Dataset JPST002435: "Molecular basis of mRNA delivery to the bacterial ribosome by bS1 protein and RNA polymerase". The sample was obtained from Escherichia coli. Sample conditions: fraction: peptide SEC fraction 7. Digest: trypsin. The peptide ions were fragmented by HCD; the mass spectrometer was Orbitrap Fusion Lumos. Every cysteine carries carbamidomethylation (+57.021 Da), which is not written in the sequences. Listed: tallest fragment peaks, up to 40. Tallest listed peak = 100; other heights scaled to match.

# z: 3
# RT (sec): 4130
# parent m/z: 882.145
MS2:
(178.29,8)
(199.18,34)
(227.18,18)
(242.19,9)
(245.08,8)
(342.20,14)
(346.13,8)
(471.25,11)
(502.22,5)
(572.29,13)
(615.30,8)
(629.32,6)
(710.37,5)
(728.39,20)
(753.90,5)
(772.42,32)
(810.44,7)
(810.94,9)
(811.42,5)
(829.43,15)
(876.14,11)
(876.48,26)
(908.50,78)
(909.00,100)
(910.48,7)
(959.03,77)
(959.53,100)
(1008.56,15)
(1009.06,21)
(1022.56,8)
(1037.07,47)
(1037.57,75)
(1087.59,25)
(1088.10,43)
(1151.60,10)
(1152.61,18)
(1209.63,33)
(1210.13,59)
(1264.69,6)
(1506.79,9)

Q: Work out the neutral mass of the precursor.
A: From (m/z − 1.00728) × 3 we get 2643.413 Da.

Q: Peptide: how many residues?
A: Residue count: 23.

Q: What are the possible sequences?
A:
1. LIDETGVTPVINQIELHPLMQQR | secure

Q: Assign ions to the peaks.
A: {"199.18": "a2", "227.18": "b2", "245.08": "internal DE", "342.20": "b3", "346.13": "internal DET", "471.25": "b4", "572.29": "b5", "629.32": "b6", "710.37": "b7-H2O", "728.39": "b7", "753.90": "y12++", "772.42": "y6", "810.44": "y13++", "810.94": "y13++ M+1", "811.42": "b8-H2O", "829.43": "b8", "876.14": "precursor-H2O+++", "876.48": "precursor-NH3+++", "908.50": "y15++", "909.00": "y15++ M+1", "959.03": "y16++", "959.53": "y16++ M+1", "1008.56": "y17++", "1009.06": "y17++ M+1", "1022.56": "y8", "1037.07": "y18++", "1037.57": "y18++ M+1", "1087.59": "y19++", "1088.10": "y19++ M+1", "1151.60": "y9", "1209.63": "y21++", "1210.13": "y21++ M+1", "1264.69": "y10", "1506.79": "y12"}

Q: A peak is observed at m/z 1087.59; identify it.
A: m/z 1087.59 is y19++: the last 19 residues (TGVTPVINQIELHPLMQQR), charge 2+.

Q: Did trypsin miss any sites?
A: Missed cleavages: none.

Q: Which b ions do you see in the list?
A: b2, b3, b4, b5, b6, b7 and b8.

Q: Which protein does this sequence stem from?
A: Methylglyoxal reductase DkgA (dkgA, Q8XBT6), residues 148 to 170.